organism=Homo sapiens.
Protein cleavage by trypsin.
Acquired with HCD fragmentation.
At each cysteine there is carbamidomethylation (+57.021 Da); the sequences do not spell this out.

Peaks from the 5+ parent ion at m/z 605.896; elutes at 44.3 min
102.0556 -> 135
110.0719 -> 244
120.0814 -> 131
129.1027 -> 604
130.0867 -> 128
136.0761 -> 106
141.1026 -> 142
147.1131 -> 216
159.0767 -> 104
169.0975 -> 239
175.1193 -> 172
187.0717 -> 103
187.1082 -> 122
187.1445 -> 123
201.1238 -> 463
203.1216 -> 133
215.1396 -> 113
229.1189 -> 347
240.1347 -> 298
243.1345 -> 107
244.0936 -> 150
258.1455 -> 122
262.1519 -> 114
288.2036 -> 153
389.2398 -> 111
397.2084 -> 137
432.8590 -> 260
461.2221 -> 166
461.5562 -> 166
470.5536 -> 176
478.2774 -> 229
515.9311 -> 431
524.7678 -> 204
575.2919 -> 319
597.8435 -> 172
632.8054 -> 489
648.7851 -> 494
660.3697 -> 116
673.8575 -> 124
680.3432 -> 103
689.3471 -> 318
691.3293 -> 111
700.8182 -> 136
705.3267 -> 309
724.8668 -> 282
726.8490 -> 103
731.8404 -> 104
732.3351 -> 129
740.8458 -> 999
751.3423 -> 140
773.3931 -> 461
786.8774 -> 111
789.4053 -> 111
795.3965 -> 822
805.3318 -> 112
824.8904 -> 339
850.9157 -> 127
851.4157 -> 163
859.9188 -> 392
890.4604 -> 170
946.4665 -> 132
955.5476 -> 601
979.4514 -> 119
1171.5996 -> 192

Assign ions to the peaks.
y(1) (147.1131), y(5) (660.3697), y(6) (789.4053), y(7) (890.4604), y(9)++ (524.7678), y(10)++ (575.2919), y(11)++ (632.8054), y(12)++ (689.3471), y(13)++ (724.8668), y(14)++ (773.3931), y(14)+++ (515.9311), b(2)++ (129.1027), b(11)++ (648.7851), b(11)+++ (432.8590), b(12)++ (705.3267), b(12)+++ (470.5536), b(13)++ (740.8458), b(15)++ (824.8904), y(1)-NH3 (130.0867), y(12)-H2O++ (680.3432), b(13)-H2O++ (731.8404), b(13)-NH3++ (732.3351), int(AP-CO) (141.1026), int(TG) (159.0767), int(AP) (169.0975), int(GE) (187.0717), int(DL-CO) (201.1238), int(DL) (229.1189), int(APA) (240.1347), int(DLAP) (397.2084), imm(E) (102.0556), imm(H) (110.0719), imm(F) (120.0814)

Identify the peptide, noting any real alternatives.
1) KKDN(deam)GEFSHHDLAPALDTGTTEEDRLK [0.99]

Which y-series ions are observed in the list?
y1, y5, y6, y7, y9, y10, y11, y12, y13 and y14.